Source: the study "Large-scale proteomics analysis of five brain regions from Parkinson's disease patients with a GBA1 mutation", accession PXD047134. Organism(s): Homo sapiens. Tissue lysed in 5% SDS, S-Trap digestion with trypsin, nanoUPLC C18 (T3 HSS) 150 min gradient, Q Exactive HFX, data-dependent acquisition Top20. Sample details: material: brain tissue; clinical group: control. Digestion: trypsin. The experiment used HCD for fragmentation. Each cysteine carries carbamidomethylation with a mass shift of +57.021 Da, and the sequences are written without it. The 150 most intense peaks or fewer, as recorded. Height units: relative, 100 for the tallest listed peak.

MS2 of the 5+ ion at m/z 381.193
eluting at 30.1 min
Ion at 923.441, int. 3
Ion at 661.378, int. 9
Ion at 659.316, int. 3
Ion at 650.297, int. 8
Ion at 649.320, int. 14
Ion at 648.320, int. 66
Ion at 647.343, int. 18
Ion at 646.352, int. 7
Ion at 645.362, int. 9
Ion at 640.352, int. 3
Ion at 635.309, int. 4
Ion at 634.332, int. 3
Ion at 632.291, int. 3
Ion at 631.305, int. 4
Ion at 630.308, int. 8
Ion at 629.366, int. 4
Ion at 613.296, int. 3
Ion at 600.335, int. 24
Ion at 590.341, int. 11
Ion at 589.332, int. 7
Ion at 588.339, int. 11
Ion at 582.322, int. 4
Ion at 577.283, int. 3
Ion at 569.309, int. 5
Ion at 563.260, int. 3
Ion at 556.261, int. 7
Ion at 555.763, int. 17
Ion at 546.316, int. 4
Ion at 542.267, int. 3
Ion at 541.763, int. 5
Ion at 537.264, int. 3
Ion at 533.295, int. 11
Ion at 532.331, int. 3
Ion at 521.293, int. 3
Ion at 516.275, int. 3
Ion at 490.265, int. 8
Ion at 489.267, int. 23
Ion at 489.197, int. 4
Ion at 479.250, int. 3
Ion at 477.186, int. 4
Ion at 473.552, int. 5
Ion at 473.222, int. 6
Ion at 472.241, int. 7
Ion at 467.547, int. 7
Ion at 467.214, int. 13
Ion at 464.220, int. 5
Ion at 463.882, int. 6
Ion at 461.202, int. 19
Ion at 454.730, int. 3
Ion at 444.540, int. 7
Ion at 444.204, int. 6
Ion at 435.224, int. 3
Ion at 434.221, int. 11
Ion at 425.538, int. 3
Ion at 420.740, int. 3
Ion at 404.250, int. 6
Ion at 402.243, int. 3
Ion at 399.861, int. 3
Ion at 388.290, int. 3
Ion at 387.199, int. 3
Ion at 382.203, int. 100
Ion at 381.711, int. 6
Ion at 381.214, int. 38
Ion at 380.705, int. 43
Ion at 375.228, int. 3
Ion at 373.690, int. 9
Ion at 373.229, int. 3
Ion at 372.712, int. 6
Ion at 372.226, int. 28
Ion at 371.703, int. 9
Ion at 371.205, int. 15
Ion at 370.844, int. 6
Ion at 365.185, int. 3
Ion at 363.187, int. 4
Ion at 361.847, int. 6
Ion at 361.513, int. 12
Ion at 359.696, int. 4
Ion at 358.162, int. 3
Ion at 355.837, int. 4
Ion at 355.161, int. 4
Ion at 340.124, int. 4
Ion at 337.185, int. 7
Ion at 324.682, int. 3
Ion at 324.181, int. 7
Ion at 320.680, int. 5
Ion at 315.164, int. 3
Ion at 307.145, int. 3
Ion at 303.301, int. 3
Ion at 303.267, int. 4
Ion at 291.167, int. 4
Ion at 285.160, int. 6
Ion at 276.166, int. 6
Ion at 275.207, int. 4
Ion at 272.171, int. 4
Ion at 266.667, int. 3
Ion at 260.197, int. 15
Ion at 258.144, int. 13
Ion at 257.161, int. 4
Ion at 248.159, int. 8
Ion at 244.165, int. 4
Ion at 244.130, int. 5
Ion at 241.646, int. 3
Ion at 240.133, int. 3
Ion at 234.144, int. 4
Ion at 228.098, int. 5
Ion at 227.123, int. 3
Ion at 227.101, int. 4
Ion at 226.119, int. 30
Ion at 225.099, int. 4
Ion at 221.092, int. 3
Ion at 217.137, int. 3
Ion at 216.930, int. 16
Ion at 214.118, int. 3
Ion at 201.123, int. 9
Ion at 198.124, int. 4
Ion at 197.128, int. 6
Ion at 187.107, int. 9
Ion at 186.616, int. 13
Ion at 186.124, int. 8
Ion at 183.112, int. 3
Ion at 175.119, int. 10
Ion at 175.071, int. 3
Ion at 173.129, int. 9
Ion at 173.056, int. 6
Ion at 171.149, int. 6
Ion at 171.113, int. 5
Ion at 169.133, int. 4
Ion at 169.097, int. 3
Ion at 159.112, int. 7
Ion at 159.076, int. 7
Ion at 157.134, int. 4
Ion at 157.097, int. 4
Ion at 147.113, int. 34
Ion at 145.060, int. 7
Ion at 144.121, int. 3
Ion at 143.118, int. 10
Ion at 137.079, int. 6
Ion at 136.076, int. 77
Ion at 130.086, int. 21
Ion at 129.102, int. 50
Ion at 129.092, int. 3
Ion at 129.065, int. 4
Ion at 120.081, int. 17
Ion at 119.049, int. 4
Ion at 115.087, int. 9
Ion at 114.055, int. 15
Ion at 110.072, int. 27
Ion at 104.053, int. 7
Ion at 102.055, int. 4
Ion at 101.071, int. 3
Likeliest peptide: DSHHPARTAHYGSLPQK (almost certain, 98%)
Modified residues: none
Formula: C82H124N28O25
Explained intensity: 25%
Bonds covered: 8 of 16
Protein's organism: Homo sapiens
Observed mass: 1900.929 Da
Residues whose order the peaks leave open: D1-H3, P5-H10, P15-Q16
Peak labels:
147.113 y1
372.226 y3
186.616 y3++
629.366 y6
340.124 b3
477.186 b4
555.763 b10++
370.844 b10+++
444.204 b12+++
473.222 b13+++
129.102 y1-H2O
130.086 y1-NH3
257.161 y2-H2O
258.144 y2-NH3
175.071 a2
101.071 Imm-Q
110.072 Imm-H
136.076 Imm-Y
137.079 Imm-Y isotope
373.229 y3 isotope
444.540 b12+++ isotope
473.552 b13+++ isotope
556.261 b10++ isotope